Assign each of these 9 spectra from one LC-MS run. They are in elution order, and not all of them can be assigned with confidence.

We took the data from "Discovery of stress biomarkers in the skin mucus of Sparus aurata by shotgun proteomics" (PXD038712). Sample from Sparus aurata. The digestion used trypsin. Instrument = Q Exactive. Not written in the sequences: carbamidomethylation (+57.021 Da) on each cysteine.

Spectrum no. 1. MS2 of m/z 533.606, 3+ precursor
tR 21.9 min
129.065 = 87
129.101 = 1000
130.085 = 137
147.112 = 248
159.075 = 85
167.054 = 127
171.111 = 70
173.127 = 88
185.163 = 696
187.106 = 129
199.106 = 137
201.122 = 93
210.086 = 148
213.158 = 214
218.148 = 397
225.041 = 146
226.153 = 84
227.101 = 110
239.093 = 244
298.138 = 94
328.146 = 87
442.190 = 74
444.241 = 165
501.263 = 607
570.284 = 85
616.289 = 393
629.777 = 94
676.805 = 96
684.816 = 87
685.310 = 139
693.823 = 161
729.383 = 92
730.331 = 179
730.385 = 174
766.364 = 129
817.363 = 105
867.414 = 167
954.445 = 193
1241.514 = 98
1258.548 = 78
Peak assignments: {"147.112": "y1", "218.148": "y2", "444.241": "y4", "501.263": "y5", "616.289": "y6", "730.331": "y7", "817.363": "y8", "1258.548": "y12", "629.777": "y12++", "693.823": "y13++", "213.158": "b2", "129.101": "y1-H2O", "130.085": "y1-NH3", "201.122": "y2-NH3", "1241.514": "y12-NH3", "684.816": "y13-H2O++", "685.310": "y13-NH3++", "185.163": "a2", "171.111": "int. PT-CO", "199.106": "int. PT", "226.153": "int. KP", "227.101": "int. PE", "298.138": "int. PEA", "328.146": "int. PTE", "442.190": "int. PTEN"}
Proposed peptides:
1. LVKPTENSNDGPEAK: 99%
Theoretical neutral mass: 1597.7948 Da | Bonds covered: 9 of 14 | Neutral mass: 1597.796 Da

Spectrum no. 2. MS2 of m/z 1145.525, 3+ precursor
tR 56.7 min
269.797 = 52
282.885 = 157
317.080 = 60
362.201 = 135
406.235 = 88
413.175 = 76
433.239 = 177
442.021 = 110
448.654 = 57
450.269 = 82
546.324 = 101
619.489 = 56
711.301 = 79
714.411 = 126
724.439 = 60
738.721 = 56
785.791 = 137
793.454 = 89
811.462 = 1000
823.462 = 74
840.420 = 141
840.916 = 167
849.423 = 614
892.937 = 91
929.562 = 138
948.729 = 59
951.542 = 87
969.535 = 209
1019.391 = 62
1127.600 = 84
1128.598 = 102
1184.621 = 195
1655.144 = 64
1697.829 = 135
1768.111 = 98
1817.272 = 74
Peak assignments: {"362.201": "y3", "433.239": "y4", "546.324": "y5", "714.411": "y7", "811.462": "y8", "406.235": "y8++", "969.535": "y10", "1127.600": "y12", "1184.621": "y13", "1697.829": "y19", "849.423": "y19++", "892.937": "y20++", "793.454": "y8-H2O", "840.420": "y19-H2O++", "840.916": "y19-NH3++", "413.175": "int. PGSGN", "450.269": "int. PPAIA", "1128.598": "y12 M+1"}
Proposed peptides:
1. TSGGVLSSSSNNDENNSSPGSGNTGGTGTPPAIASQK: 90%
Theoretical neutral mass: 3433.5466 Da | Bonds covered: 10 of 36 | Neutral mass: 3433.553 Da

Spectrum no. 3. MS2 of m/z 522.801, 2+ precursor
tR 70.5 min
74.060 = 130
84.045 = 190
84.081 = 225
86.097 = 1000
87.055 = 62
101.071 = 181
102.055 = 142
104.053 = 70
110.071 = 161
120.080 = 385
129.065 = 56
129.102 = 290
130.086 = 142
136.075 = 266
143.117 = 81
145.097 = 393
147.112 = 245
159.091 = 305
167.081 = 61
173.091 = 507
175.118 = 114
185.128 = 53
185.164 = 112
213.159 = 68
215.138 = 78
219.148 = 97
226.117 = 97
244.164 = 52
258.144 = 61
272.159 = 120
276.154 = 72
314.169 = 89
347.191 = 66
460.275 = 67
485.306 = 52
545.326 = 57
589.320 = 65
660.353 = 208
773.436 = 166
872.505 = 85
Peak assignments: {"147.112": "y1", "276.154": "y2", "347.191": "y3", "460.275": "y4", "589.320": "y5", "660.353": "y6", "773.436": "y7", "872.505": "y8", "173.091": "b2", "272.159": "b3", "129.102": "y1-H2O", "130.086": "y1-NH3", "258.144": "y2-H2O", "74.060": "a1", "145.097": "a2", "244.164": "a3", "185.128": "int. LA", "185.164": "int. VL-CO", "213.159": "int. VL", "314.169": "int. LAE", "84.045": "imm. E-H2O", "84.081": "imm. K-NH3", "86.097": "imm. L/I", "102.055": "imm. E"}
Proposed peptides:
1. TAVLAELAEK: 99%
Theoretical neutral mass: 1043.5863 Da | Bonds covered: 8 of 9 | Neutral mass: 1043.587 Da

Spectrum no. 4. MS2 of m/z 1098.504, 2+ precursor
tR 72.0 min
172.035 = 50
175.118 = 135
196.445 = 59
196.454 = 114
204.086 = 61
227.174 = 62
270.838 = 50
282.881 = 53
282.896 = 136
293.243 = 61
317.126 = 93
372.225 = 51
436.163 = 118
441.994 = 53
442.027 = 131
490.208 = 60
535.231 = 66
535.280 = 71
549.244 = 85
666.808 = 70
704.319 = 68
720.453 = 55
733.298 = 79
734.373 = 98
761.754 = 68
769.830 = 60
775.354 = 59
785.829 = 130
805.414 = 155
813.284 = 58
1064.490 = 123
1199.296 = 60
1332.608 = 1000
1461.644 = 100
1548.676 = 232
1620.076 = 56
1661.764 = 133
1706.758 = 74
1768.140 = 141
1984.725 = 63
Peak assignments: {"175.118": "y1", "535.280": "y5", "734.373": "y8", "805.414": "y9", "1064.490": "y12", "1332.608": "y15", "666.808": "y15++", "1461.644": "y16", "1548.676": "y17", "1661.764": "y18", "317.126": "b3", "535.231": "b5", "436.163": "int. GCFA"}
Proposed peptides:
1. VGCFALSEPGNGSDAGAASTTAR: 90%
Theoretical neutral mass: 2194.9913 Da | Bonds covered: 10 of 22 | Neutral mass: 2194.993 Da

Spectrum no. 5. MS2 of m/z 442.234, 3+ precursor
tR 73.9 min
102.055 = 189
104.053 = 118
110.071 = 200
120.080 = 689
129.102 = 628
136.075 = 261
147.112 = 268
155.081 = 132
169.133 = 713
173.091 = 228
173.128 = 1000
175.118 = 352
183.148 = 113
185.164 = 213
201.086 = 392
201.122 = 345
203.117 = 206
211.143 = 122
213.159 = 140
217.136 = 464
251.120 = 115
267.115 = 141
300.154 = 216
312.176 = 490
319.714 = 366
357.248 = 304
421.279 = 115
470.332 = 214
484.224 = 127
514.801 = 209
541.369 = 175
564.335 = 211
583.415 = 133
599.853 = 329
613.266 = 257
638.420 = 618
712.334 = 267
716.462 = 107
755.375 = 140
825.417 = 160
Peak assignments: {"175.118": "y1", "312.176": "y2", "484.224": "y4", "613.266": "y5", "712.334": "y6", "825.417": "y7", "201.122": "b2", "173.128": "a2", "300.154": "int. AEV", "102.055": "imm. E", "110.071": "imm. H"}
Proposed peptides:
1. SLAEVLVEGDHR: 99%
Theoretical neutral mass: 1323.6783 Da | Bonds covered: 7 of 11 | Neutral mass: 1323.680 Da

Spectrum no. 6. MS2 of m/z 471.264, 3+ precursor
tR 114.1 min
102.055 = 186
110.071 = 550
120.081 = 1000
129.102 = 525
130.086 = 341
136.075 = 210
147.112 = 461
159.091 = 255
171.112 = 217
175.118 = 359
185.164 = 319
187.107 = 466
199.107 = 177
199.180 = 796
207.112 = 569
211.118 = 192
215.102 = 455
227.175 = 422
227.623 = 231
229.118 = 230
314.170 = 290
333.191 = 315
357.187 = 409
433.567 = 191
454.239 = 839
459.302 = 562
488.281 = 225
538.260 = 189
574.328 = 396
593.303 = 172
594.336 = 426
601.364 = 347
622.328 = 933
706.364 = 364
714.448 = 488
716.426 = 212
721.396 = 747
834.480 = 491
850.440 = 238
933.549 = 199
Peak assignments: {"147.112": "y1", "333.191": "y2", "433.567": "y10+++", "129.102": "y1-H2O", "130.086": "y1-NH3", "102.055": "imm. E", "110.071": "imm. H", "120.081": "imm. F", "159.091": "imm. W"}
Proposed peptides:
1. IPTEFQHIIWK: 60%
2. anything else: 40%
Neutral mass: 1410.770 Da

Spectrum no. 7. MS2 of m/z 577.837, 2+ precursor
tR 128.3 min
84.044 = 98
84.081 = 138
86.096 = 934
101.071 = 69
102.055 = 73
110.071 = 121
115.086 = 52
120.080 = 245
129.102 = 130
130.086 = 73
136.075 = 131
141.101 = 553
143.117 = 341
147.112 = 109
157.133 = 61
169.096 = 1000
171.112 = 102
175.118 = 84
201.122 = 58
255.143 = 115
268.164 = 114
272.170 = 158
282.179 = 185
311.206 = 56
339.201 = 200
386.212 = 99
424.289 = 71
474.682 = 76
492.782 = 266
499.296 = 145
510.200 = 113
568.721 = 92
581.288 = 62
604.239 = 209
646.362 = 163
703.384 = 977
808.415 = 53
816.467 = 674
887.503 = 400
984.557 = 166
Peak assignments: {"175.118": "y1", "272.170": "y2", "386.212": "y3", "499.296": "y4", "646.362": "y5", "703.384": "y6", "816.467": "y7", "887.503": "y8", "984.557": "y9", "492.782": "y9++", "171.112": "b2", "268.164": "b3", "339.201": "b4", "255.143": "y2-NH3", "143.117": "a2", "311.206": "a4", "141.101": "int. PA-CO", "169.096": "int. PA", "282.179": "int. LPA", "86.096": "imm. L/I", "120.080": "imm. F"}
Proposed peptides:
1. GLPALGFLNPR: 99%
Theoretical neutral mass: 1153.6608 Da | Bonds covered: 9 of 10 | Neutral mass: 1153.659 Da

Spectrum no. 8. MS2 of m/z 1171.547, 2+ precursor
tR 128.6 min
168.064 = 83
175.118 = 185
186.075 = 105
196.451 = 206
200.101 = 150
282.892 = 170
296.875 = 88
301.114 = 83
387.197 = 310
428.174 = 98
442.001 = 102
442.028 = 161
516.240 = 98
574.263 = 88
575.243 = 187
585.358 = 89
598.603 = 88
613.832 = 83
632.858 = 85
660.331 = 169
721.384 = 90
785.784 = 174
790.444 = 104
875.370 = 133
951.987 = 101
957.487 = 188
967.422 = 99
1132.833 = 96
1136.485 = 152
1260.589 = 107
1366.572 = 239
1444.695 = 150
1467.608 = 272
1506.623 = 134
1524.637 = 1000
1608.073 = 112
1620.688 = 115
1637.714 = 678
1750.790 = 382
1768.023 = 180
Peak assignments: {"175.118": "y1", "387.197": "y3", "516.240": "y4", "875.370": "y7", "1136.485": "y9", "1366.572": "y11", "1467.608": "y12", "1524.637": "y13", "1637.714": "y14", "1750.790": "y15", "1506.623": "y13-H2O", "1620.688": "y14-NH3", "428.174": "b5-NH3", "574.263": "b6-H2O", "575.243": "b6-NH3"}
Proposed peptides:
1. SSVGNFILGTTEFNTEEEPDR: 99%
Theoretical neutral mass: 2341.0710 Da | Bonds covered: 10 of 20 | Neutral mass: 2341.079 Da

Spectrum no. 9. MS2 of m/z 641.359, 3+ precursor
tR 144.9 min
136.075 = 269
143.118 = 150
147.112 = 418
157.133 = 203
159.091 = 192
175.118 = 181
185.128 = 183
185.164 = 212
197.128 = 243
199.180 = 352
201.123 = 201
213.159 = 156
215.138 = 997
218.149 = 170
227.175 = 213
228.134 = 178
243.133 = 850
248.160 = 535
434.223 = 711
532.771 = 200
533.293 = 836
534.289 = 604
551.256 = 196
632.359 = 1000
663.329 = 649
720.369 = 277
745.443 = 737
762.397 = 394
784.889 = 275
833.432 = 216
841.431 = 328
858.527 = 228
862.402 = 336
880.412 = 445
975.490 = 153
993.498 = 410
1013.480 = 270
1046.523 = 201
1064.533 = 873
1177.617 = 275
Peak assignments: {"147.112": "y1", "248.160": "y2", "434.223": "y4", "533.293": "y5", "632.359": "y6", "745.443": "y7", "858.527": "y8", "551.256": "b5", "880.412": "b8", "993.498": "b9", "1064.533": "b10", "532.771": "b10++", "1177.617": "b11", "862.402": "b8-H2O", "975.490": "b9-H2O", "1046.523": "b10-H2O", "157.133": "int. LA-CO", "185.128": "int. LA", "185.164": "int. LV-CO", "199.180": "int. LL-CO", "201.123": "int. IS", "213.159": "int. LV", "215.138": "int. EL-CO", "227.175": "int. LL", "228.134": "int. NL", "243.133": "int. EL"}
Proposed peptides:
1. EGNLHISELALLVVGETK: 99%
Theoretical neutral mass: 1921.0520 Da | Bonds covered: 10 of 17 | Neutral mass: 1921.055 Da